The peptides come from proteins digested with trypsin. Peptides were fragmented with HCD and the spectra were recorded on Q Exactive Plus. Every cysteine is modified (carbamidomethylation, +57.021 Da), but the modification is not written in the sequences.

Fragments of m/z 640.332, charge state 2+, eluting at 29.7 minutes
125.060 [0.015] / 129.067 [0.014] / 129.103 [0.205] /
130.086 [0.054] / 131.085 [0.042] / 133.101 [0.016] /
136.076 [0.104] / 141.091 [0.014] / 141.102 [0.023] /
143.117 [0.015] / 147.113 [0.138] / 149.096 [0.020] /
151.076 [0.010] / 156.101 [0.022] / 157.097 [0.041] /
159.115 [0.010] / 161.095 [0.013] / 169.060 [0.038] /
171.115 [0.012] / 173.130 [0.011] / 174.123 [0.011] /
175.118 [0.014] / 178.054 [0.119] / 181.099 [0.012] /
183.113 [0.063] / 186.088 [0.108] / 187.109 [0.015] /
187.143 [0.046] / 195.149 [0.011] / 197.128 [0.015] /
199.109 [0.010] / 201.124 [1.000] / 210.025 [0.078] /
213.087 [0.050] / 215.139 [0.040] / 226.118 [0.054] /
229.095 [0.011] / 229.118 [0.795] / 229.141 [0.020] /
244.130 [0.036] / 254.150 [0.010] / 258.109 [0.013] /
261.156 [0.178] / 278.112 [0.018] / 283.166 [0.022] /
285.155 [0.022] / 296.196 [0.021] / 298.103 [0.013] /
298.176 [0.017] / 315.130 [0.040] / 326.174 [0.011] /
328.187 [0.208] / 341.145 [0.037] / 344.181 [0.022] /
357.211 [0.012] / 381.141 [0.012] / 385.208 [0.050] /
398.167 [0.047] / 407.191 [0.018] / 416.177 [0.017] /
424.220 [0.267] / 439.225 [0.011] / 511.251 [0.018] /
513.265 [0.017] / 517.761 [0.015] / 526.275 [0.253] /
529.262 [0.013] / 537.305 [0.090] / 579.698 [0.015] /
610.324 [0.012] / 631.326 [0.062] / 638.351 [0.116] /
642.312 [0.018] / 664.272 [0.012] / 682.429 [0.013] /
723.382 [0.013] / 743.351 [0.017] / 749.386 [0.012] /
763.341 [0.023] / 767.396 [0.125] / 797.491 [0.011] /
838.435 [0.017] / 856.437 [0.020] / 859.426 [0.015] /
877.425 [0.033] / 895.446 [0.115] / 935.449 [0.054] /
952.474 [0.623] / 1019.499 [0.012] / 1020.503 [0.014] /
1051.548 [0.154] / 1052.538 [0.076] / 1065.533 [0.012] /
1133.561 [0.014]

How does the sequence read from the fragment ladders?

Neutral mass 1278.649 Da (precursor m/z 640.332, 2+).

y ladder, read from the C-terminal end, beginning with water plus a proton (19.018):
y1 147.113: +128.095 = K
y2 261.156: +114.043 = N
y3 424.220: +163.064 = Y
y4 537.305: +113.085 = L/I
y5 638.351: +101.046 = T
y6 767.396: +129.045 = E
y7 895.446: +128.050 = Q
y8 952.474: +57.028 = G
y9 1051.548: +99.074 = V
From the end of the y ladder to the whole peptide (MH+): 228.11 = tentatively D + L/I, or E + V, or M + P, order unknown

In the b series, reading runs from the N-terminus and begins at a proton (1.007):
b2 229.118: +228.111 = tentatively D + L/I, or E + V, or M + P, order unknown
b3 328.187: +99.069 = V
b4 385.208: +57.021 = G
b5 513.265: +128.057 = Q
b6 642.312: +129.047 = E
b7 743.351: +101.039 = T
b8 856.437: +113.086 = L/I
b9 1019.499: +163.062 = Y
b10 1133.561: +114.062 = N
Remainder from the last b ion to MH+ minus water: 128.09 = K

That gives [228.111]VGQETLYNK; these steps do not settle the rest. Leu and Ile weigh the same, so both are written L.

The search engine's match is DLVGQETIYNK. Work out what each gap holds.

DL accounts for the 228.111 gap (calc. 228.111).
Calculated mass 1278.646 Da; observed 1278.649 Da.

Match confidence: high, 99%
Peak identities:
- 147.113: y1 +K
- 261.156: y2 +N
- 424.220: y3 +Y
- 537.305: y4 +I
- 638.351: y5 +T
- 767.396: y6 +E
- 895.446: y7 +Q
- 952.474: y8 +G
- 1051.548: y9 +V
- 526.275: y9 2+
- 229.118: b2 +DL
- 328.187: b3 +V
- 385.208: b4 +G
- 513.265: b5 +Q
- 642.312: b6 +E
- 743.351: b7 +T
- 856.437: b8 +I
- 1019.499: b9 +Y
- 1133.561: b10 +N
- 129.103: y1-H2O
- 130.086: y1-NH3
- 244.130: y2-NH3
- 407.191: y3-NH3
- 749.386: y6-H2O
- 439.225: y7-H2O 2+
- 935.449: y8-NH3
- 517.761: y9-NH3 2+
- 838.435: b8-H2O
- 201.124: a2
- 357.211: a4
- 631.326: parent-H2O 2+
- 157.097: internal-VG
- 186.088: internal-GQ
- 187.143: internal-TI-CO
- 197.128: internal-TI-H2O
- 215.139: internal-TI
- 258.109: internal-QE
- 278.112: internal-YN
- 285.155: internal-VGQ
- 315.130: internal-GQE
- 326.174: internal-ETI-H2O
- 344.181: internal-ETI
- 416.177: internal-GQET
- 136.076: Y immonium
- 1020.503: b9 M+1